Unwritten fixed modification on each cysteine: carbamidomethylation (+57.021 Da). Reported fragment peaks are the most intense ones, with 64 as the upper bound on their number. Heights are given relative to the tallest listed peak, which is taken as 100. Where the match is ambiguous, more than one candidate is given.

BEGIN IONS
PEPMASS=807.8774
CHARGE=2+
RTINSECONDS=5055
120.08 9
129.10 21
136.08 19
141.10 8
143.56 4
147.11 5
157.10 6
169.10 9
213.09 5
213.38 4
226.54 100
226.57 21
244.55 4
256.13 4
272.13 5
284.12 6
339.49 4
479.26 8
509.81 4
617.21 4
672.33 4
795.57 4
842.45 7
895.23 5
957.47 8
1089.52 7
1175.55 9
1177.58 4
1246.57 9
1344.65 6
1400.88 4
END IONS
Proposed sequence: GVDPASMDSYLNAFK, probability 99%
Chemical formula: C71H107N17O24S
Calculated mass: 1613.7396 Da
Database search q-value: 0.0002
Order not fixed by the main ion series: G1-V2, S6-M7, S9-L11, N12-F14
Assignments:
120.08 → imm F
129.10 → a2
136.08 → imm Y
147.11 → y1
157.10 → b2
256.13 → PAS internal
272.13 → b3
284.12 → DPA internal
479.26 → y4
672.33 → y12++
842.45 → y7
957.47 → y8
1175.55 → y10
1246.57 → y11

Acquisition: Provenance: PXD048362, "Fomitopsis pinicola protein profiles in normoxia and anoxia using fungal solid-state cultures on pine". The specimen is from Fomitopsis pinicola. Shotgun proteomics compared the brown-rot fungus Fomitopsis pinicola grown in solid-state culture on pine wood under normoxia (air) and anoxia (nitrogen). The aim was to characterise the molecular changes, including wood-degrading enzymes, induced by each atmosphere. enzyme=trypsin. The instrument was Orbitrap Exploris 480.